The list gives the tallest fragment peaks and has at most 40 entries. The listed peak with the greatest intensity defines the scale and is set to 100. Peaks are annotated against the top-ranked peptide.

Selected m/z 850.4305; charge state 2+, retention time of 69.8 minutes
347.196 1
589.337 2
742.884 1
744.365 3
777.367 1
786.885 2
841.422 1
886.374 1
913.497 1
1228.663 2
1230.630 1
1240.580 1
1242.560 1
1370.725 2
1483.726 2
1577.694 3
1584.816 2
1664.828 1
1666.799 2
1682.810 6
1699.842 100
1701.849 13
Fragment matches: y3+ = 347.196 | y10+ = 1228.663 | y12+ = 1370.725 | y14+ = 1584.816 | b11+ = 1240.580 | b14++ = 777.367 | p-H2O++ = 841.422 | p+ = 1699.842
Candidate: DVDAAYLNKVELEAK and a sodium ion in place of a proton (+21.982 Da), position not fixed by the fragments, probability 40%
Observed mass: 1698.846 Da

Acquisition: organism=Homo sapiens. Conditions of this sample: material: esophageal biopsy. The digestion used trypsin. What were the spectra measured on? timsTOF Pro 2.